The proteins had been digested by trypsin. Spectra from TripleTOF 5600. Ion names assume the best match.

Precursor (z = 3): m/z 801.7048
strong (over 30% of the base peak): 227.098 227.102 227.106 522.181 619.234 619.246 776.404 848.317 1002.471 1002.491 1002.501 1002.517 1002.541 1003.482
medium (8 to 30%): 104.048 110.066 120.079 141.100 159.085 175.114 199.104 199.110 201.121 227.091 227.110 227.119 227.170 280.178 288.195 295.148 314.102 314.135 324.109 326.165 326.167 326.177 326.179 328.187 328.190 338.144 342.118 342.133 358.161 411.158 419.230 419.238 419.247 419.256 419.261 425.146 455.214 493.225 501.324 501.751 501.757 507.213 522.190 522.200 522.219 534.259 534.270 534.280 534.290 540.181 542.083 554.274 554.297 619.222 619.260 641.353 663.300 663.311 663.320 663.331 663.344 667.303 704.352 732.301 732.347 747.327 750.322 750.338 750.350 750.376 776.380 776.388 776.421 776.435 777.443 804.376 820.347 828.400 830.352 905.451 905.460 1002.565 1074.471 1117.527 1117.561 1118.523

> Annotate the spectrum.
199.110 (a2), 227.102 (b2), 314.135 (a3), 328.190 (int VLD), 342.133 (b3), 358.161 (int IED), 411.158 (b4-H3PO4), 419.247 (y3), 455.214 (int LDPE), 501.751 (y8++), 534.270 (y4), 663.311 (y5), 750.338 (b7-H3PO4), 776.404 (y6), 848.317 (b7), 905.451 (y7), 1002.491 (y8), 1117.527 (y9)

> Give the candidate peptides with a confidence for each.
1. EPDS(ph)EPLPEVLDPEIEDMIR, 0.99

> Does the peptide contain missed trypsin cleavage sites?
No, none.

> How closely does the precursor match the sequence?
The computed m/z is 801.6940; the error is therefore +13.5 ppm.

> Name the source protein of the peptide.
GMP phosphodiesterase delta subunit domain-containing protein (CHLRE_07g356400v5, A8JFW5), residues 52 to 71.

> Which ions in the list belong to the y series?
y3, y4, y5, y6, y7, y8 and y9.